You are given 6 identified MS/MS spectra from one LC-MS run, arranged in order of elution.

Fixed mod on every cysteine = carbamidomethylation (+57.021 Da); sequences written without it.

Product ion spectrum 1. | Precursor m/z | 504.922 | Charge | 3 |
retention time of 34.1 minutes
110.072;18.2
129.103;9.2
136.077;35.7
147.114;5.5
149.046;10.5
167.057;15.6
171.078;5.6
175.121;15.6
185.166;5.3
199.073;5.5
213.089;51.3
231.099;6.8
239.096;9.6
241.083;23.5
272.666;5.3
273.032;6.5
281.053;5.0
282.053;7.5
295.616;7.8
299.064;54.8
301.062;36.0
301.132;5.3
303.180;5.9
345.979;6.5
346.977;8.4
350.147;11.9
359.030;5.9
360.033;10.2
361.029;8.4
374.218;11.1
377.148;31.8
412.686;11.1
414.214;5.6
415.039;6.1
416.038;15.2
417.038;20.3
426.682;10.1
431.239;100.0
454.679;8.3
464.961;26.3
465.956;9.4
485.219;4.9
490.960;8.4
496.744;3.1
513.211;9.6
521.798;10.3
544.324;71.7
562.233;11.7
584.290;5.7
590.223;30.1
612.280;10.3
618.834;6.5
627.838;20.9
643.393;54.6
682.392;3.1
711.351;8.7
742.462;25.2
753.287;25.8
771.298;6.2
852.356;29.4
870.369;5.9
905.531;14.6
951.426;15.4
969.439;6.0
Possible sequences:
  [Acetyl]-SEPDHYVVIGAQR	99%
Modified residues: acetylation on the N-terminus; Explained intensity: 67%; Measured neutral mass: 1511.744 Da; Order taken from the database: S1-E2, P3-D4
Fragment matches:
  110.072 Imm-H
  136.077 Imm-Y
  175.121 y1+
  213.089 int PD
  231.099 a2+
  241.083 b2-H2O+
  272.666 y5++
  295.616 b5-H2O++
  301.132 int HY
  303.180 y2+
  350.147 int PDH
  374.218 y3+
  377.148 b6-H2O++
  414.214 y4-NH3+
  426.682 b7-H2O++
  431.239 y4+
  485.219 b8++
  513.211 int PDHY
  521.798 y9++
  544.324 y5+
  590.223 b5-H2O+
  612.280 int PDHYV
  618.834 y11-H2O++
  627.838 y11++
  643.393 y6+
  711.351 int PDHYVV
  742.462 y7+
  753.287 b6-H2O+
  771.298 b6+
  852.356 b7-H2O+
  870.369 b7+
  905.531 y8+
  951.426 b8-H2O+
  969.439 b8+

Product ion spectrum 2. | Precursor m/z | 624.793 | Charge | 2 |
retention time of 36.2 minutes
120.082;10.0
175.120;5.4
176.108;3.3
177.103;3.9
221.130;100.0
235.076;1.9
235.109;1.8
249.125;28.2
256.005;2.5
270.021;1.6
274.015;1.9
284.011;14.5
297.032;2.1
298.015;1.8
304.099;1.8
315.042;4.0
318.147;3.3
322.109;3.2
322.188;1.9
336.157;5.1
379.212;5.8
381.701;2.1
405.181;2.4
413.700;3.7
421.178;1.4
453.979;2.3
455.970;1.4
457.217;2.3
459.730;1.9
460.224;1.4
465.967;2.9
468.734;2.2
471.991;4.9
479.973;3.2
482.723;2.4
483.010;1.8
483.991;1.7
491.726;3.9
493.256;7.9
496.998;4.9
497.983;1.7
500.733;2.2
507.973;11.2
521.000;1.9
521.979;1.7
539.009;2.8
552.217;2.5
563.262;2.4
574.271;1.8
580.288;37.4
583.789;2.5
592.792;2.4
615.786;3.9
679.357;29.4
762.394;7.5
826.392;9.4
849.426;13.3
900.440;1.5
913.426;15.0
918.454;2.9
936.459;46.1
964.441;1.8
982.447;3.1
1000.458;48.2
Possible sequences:
  TFSSM[Oxidation]VSNGFR	99%
Modified residues: oxidation on M5; Explained intensity: 82%; Measured neutral mass: 1247.571 Da; Order taken from the database: none
Fragment matches:
  120.082 Imm-F
  175.120 y1+
  221.130 a2+
  235.076 int SM[Oxidation]
  235.109 int FS
  249.125 b2+
  304.099 int SSM[Oxidation]-H2O
  318.147 b3-H2O+
  322.109 int SSM[Oxidation]
  322.188 y2+
  336.157 b3+
  379.212 y3+
  381.701 y7-CH4SO++
  405.181 b4-H2O+
  413.700 y7++
  421.178 int SSM[Oxidation]V
  457.217 y8++
  468.734 y9-CH4SO++
  491.726 y9-H2O++
  493.256 y4+
  500.733 y9++
  552.217 b5-H2O+
  563.262 y5-NH3+
  574.271 y10++
  580.288 y5+
  592.792 p-CH4SO++
  615.786 p-H2O++
  679.357 y6+
  762.394 y7-CH4SO+
  826.392 y7+
  849.426 y8-CH4SO+
  913.426 y8+
  936.459 y9-CH4SO+
  982.447 y9-H2O+
  1000.458 y9+

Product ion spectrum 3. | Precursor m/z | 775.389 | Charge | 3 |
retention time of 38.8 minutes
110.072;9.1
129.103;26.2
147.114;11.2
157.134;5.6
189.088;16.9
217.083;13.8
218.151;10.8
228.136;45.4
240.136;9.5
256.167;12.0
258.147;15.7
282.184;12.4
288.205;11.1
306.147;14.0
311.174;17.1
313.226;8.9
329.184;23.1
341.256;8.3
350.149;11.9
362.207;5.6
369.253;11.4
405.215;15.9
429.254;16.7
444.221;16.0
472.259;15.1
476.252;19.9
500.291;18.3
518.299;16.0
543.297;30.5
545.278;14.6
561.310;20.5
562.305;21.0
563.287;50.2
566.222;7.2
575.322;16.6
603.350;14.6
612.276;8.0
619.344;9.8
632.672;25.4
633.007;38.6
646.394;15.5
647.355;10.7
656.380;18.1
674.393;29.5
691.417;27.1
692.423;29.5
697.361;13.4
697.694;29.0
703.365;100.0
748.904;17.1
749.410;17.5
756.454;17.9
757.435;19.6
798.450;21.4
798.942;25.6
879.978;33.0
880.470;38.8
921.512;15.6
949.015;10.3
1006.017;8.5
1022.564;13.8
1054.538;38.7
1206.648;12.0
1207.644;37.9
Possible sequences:
  SEPDHYVVIGAQRDAWGPGAAK	90%
Modified residues: none; Explained intensity: 29%; Measured neutral mass: 2323.145 Da; Order taken from the database: S1-E2, D4-H5, V8-W16, G17-A20
Fragment matches:
  110.072 Imm-H
  129.103 y1-H2O+
  147.114 y1+
  189.088 a2+
  217.083 b2+
  218.151 y2+
  329.184 y4-NH3+
  500.291 y6+
  566.222 b5+
  703.365 y20+++
  748.904 y15++
  749.410 y15++ iso1
  798.450 y16++
  879.978 y17++
  1006.017 y19++
  1054.538 y20++

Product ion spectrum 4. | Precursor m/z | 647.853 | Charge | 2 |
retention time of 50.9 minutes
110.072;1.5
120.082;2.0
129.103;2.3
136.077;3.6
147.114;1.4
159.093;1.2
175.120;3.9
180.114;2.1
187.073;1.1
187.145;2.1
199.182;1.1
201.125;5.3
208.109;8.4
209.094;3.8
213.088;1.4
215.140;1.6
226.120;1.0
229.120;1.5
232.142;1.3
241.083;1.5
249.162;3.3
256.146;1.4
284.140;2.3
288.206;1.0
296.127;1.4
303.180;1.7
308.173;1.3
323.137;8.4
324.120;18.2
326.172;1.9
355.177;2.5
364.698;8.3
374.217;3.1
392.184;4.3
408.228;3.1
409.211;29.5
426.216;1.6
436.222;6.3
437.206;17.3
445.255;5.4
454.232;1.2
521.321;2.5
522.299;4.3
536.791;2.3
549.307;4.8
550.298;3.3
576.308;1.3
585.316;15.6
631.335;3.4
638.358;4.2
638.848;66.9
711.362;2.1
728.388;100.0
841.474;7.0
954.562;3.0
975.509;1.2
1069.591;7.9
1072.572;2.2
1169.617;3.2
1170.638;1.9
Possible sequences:
  QPN[Deamidated]LIPWAAAGR	99%
Modified residues: deamidation on N3; Explained intensity: 74%; Measured neutral mass: 1293.691 Da; Order taken from the database: Q1-P2
Fragment matches:
  159.093 Imm-W
  175.120 y1+
  201.125 int N[Deamidated]L-CO
  208.109 b2-H2O+
  209.094 b2-NH3+
  213.088 int PN[Deamidated]
  226.120 b2+
  229.120 int N[Deamidated]L
  232.142 y2+
  256.146 int PW-CO
  284.140 int PW
  303.180 y3+
  323.137 b3-H2O+
  324.120 b3-NH3+
  326.172 int PN[Deamidated]L
  355.177 int PWA
  364.698 y7++
  374.217 y4+
  426.216 int PWAA
  436.222 b4-H2O+
  437.206 b4-NH3+
  445.255 y5+
  454.232 b4+
  549.307 b5-H2O+
  631.335 y6+
  638.848 p-H2O++
  711.362 y7-NH3+
  728.388 y7+
  841.474 y8+
  954.562 y9+
  975.509 b9-NH3+
  1069.591 y10+

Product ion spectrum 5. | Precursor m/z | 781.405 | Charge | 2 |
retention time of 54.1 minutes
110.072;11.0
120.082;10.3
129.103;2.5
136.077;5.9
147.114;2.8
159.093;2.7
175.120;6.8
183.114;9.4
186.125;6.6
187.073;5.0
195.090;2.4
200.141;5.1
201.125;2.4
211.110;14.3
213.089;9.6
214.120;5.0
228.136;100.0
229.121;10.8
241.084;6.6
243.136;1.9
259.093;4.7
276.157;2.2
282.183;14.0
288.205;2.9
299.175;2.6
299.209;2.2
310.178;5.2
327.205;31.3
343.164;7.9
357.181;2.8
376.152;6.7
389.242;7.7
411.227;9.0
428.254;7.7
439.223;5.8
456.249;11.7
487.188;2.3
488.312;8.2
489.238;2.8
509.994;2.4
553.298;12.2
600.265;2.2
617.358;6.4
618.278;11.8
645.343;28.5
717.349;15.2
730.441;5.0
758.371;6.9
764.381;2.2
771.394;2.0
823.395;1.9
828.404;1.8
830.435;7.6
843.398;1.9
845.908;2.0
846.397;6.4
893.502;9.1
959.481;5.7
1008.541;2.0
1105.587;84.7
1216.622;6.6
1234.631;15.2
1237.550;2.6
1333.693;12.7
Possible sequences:
  LNVEPDYLEVLEK picked at isotope +1	90%
Modified residues: none; Explained intensity: 73%; Measured neutral mass: 1560.795 Da (M+1 peak); Order taken from the database: L1-N2
Fragment matches:
  129.103 y1-H2O+
  136.077 Imm-Y
  147.114 y1+
  186.125 int NV-CO
  200.141 a2+
  201.125 int VE-CO
  211.110 b2-NH3+
  213.089 int PD
  214.120 int NV
  228.136 b2+
  229.121 int VE
  243.136 int LE
  276.157 y2+
  299.209 a3+
  310.178 b3-NH3+
  327.205 b3+
  343.164 int NVE
  376.152 int PDY
  389.242 y3+
  428.254 a4+
  439.223 b4-NH3+
  456.249 b4+
  488.312 y4+
  489.238 int PDYL
  553.298 b5+
  617.358 y5+
  618.278 int PDYLE
  717.349 int PDYLEV
  730.441 y6+
  893.502 y7+
  1008.541 y8+
  1105.587 y9+
  1216.622 y10-H2O+
  1234.631 y10+
  1333.693 y11+

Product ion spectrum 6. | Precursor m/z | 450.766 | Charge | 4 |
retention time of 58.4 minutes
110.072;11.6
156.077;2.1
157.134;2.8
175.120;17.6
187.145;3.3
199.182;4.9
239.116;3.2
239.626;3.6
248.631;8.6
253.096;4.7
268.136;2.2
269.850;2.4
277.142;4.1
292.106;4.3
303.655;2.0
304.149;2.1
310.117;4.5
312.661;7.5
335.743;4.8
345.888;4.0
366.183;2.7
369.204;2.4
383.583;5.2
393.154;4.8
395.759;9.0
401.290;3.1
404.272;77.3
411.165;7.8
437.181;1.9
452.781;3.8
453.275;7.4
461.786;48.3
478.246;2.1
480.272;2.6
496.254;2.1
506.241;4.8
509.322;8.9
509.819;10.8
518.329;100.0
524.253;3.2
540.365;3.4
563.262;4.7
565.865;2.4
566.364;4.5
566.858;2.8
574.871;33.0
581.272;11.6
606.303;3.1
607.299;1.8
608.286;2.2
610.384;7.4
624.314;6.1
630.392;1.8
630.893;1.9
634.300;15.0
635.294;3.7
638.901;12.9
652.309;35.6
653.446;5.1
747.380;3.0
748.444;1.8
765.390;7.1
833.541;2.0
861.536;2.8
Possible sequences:
  GDHTLGALLDHLRLLR	99%
Modified residues: none; Explained intensity: 86%; Measured neutral mass: 1799.035 Da; Order taken from the database: G1-H3, L12-R13
Fragment matches:
  110.072 Imm-H
  175.120 y1+
  239.116 int HT
  253.096 int DH
  269.850 y6+++
  292.106 b3-H2O+
  310.117 b3+
  335.743 y5++
  345.888 y8+++
  383.583 y9+++
  393.154 b4-H2O+
  395.759 y6-NH3++
  401.290 y3+
  404.272 y6++
  411.165 b4+
  452.781 y7-H2O++
  453.275 y7-NH3++
  461.786 y7++
  496.254 a5+
  506.241 b5-H2O+
  509.322 y8-H2O++
  509.819 y8-NH3++
  518.329 y8++
  524.253 b5+
  540.365 y4-NH3+
  563.262 b6-H2O+
  565.865 y9-H2O++
  574.871 y9++
  581.272 b6+
  610.384 y10++
  624.314 a7+
  630.392 y11-NH3++
  630.893 y11-NH3++ iso1
  634.300 b7-H2O+
  638.901 y11++
  652.309 b7+
  653.446 y5-NH3+
  747.380 b8-H2O+
  765.390 b8+

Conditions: The sample was prepared from Homo sapiens. Cleaved with trypsin. The data were collected using HCD fragmentation.